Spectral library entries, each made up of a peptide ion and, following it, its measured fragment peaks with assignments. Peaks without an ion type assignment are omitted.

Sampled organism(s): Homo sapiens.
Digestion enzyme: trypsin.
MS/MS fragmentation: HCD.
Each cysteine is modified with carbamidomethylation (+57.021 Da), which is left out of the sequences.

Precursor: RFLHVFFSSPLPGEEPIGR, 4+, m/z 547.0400
[120.081,855] immonium F
[155.081,250] int PG
[175.119,350] y1
[183.149,287] int PL-CO
[211.144,155] int PL
[277.663,166] b4(2+)
[284.124,194] int PGE
[327.198,402] b5(2+)
[400.731,585] b6(2+)
[413.167,199] int PGEE
[427.722,691] y8(2+)
[442.277,932] y4
[474.268,417] b7(2+)
[508.777,274] b8-H2O(2+)
[552.292,544] b9-H2O(2+)
[554.319,462] b4
[561.299,174] b9(2+)
[571.320,335] y5
[600.818,114] b10-H2O(2+)
[625.394,145] a5
[653.389,331] b5
[700.362,191] y6
[757.383,794] y7
[800.456,208] b6
[854.436,999] y8
[947.528,133] b7
[1103.574,163] b9-H2O
P(correct): 0.99

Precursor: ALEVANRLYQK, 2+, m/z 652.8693
[101.071,62] immonium Q
[102.054,139] immonium E
[129.102,278] y1-H2O
[130.086,174] y1-NH3
[136.076,215] immonium Y
[147.113,346] y1
[157.134,999] a2
[185.129,733] b2
[243.133,95] int LE
[257.162,84] y2-H2O
[258.145,155] y2-NH3
[275.172,131] y2
[314.172,412] b3
[551.325,50] y4
[754.432,133] b7
[875.487,105] y7-NH3
[892.503,577] y7
[974.547,131] y8-NH3
[991.573,443] y8
[1120.615,578] y9
P(correct): 0.99

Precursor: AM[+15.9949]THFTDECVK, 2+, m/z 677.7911
[110.072,101] immonium H
[129.102,190] y1-H2O
[130.086,140] y1-NH3
[133.043,61] immonium C(cam)
[147.113,240] y1
[155.081,80] b2-CH4SO
[219.080,135] b2
[246.181,125] y2
[320.126,52] b3
[406.215,90] y3
[429.193,59] a4
[457.190,106] b4
[518.233,244] y8(2+)
[535.254,209] y4
[540.261,63] b5-CH4SO
[559.750,119] y9-H2O(2+)
[568.757,242] y9(2+)
[576.257,63] a5
[604.253,79] b5
[632.279,56] y5-H2O
[642.276,54] y10(2+)
[645.793,999] parent-CH4SO(2+)
[650.284,85] y5
[668.785,221] parent-H2O(2+)
[751.327,280] y6
[820.329,102] b7
[898.399,390] y7
[949.386,99] b8
[1035.459,164] y8
[1045.408,50] b9-CH4SO
[1109.417,84] b9
[1136.506,150] y9
P(correct): 0.99

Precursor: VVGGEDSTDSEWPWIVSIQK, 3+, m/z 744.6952
[129.102,33] y1-H2O
[130.086,29] y1-NH3
[147.112,48] y1
[159.091,999] immonium W
[171.149,185] a2
[199.071,32] int TD-H2O
[199.143,88] b2
[217.081,27] int TD
[242.149,23] int IQ
[244.092,22] int GGE
[256.143,180] int WP-CO
[257.159,41] y2-H2O
[258.143,87] y2-NH3
[275.170,92] y2
[284.138,344] int WP
[329.181,28] int SIQ
[343.160,26] int VGGE
[359.118,60] int GGED
[388.254,61] y3
[397.222,150] int PWI
[442.226,29] b5
[475.286,323] y4
[485.788,529] y8(2+)
[496.290,85] int PWIV
[557.254,41] b6
[574.354,337] y5
[578.827,59] y9(2+)
[583.321,57] int PWIVS
[687.437,421] y6
[696.405,21] int PWIVSI
[873.516,302] y7
[929.381,50] b10-H2O
[947.390,31] b10
[970.568,828] y8
[1058.422,111] b11-H2O
[1076.434,173] b11
[1156.649,72] y9
[1244.502,33] b12-H2O
[1262.514,73] b12
P(correct): 0.99

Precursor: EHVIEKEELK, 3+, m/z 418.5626
[110.071,70] immonium H
[129.102,466] y1-H2O
[130.086,182] y1-NH3
[147.113,226] y1
[185.165,129] int VI-CO
[209.140,30] int HV-CO
[213.159,47] int VI
[215.139,41] int IE-CO
[237.134,42] int HV
[240.134,102] b4(2+)
[242.186,34] y2-H2O
[243.133,39] int IE
[249.098,731] b2-H2O
[259.092,56] int EE
[260.197,280] y2
[267.108,231] b2
[315.179,43] y5-NH3(2+)
[323.692,51] y5(2+)
[348.166,402] b3-H2O
[366.177,195] b3
[369.174,31] int EKE-H2O
[371.229,99] y3-H2O
[375.548,183] y9(3+)
[379.207,85] y6-H2O(2+)
[387.187,31] int EKE
[388.216,30] y6(2+)
[389.240,61] y3
[412.558,999] parent-H2O(3+)
[424.219,53] b7-H2O(2+)
[444.755,194] y7(2+)
[461.250,154] b4-H2O
[479.261,67] b4
[488.741,120] b8-H2O(2+)
[494.289,198] y8(2+)
[497.747,30] b8(2+)
[500.271,154] y4-H2O
[518.281,259] y4
[545.283,31] b9-H2O(2+)
[554.287,40] b9(2+)
[562.818,55] y9(2+)
[590.293,123] b5-H2O
[608.302,46] b5
[646.375,141] y5
[757.408,51] y6-H2O
[775.418,194] y6
[888.499,59] y7
[976.475,37] b8-H2O
P(correct): 0.99